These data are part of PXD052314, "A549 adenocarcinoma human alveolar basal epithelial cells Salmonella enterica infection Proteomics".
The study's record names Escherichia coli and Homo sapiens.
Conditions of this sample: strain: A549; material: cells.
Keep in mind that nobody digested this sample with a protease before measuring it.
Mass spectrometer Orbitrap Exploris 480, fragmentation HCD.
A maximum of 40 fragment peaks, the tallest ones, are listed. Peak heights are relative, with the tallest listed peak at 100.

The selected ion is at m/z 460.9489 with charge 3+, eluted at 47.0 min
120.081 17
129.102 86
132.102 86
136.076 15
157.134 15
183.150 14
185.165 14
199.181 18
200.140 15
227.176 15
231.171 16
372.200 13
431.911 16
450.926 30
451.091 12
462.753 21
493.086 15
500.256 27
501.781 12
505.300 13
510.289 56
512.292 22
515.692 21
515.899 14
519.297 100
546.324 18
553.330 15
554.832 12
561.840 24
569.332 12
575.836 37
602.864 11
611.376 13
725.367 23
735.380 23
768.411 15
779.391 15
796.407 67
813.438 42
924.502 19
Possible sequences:
1. NTRQPQAKIIVL - 0.99
Mods: none
Chemical formula: C61H109N19O17
Explained intensity: 51%
Cleavages seen: 8 of 11
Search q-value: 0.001
Protein match: Platelet-activating factor acetylhydrolase IB subunit alpha2 (PAFAH1B2, P68402)
Position in protein: 126-137
Taxon: Homo sapiens
Fragment ions: {"132.102": "y1", "231.171": "y2", "372.200": "b3", "500.256": "b4", "725.367": "b6", "796.407": "b7", "924.502": "b8", "462.753": "b8^2", "519.297": "b9^2", "575.836": "b10^2", "510.289": "b9-H2O^2", "768.411": "a7", "199.181": "int. II-CO", "200.140": "int. AK", "227.176": "int. II"}